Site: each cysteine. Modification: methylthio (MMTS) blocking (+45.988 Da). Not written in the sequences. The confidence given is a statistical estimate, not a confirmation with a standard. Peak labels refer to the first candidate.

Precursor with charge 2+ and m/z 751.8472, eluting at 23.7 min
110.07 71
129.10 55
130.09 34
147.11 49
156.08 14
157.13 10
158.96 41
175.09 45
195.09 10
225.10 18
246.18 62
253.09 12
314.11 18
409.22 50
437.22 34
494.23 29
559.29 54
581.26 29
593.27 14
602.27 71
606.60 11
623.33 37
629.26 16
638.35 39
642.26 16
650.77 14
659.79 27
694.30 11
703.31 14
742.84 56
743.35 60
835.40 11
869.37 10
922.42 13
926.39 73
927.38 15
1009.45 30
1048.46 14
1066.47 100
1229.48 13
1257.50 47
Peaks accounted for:
Imm-H 110.07
y1-H2O+ 129.10
y1-NH3+ 130.09
y1+ 147.11
a2+ 157.13
int. HG 195.09
int. DH-CO 225.10
y2+ 246.18
int. DH 253.09
a4+ 409.22
b4+ 437.22
b5+ 494.23
y4-H2O+ 559.29
b6+ 581.26
y12-H2O++ 593.27
y12++ 602.27
b13++ 629.26
y13-H2O++ 650.77
y13++ 659.79
precursor-H2O++ 742.84
y8+ 835.40
b10+ 869.37
y9+ 922.42
b11+ 926.39
y10+ 1009.45
y11-H2O+ 1048.46
y11+ 1066.47
b13+ 1257.50
Call: LADHGSSSGGGW(ox)EVK, probability 70%
Observed mass: 1501.680 Da

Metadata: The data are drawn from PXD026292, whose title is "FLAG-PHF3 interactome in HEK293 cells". The sample derives from Homo sapiens. Sample details: strain: HEK293T; material: cells (anti-FLAG immunoprecipitate); treatment: empty vector control; time: 48 h after transfection; extract: glycine eluate, trypsin digest. The peptides come from proteins digested with trypsin. Mass spectrometer: Q Exactive. Fragmentation method: HCD.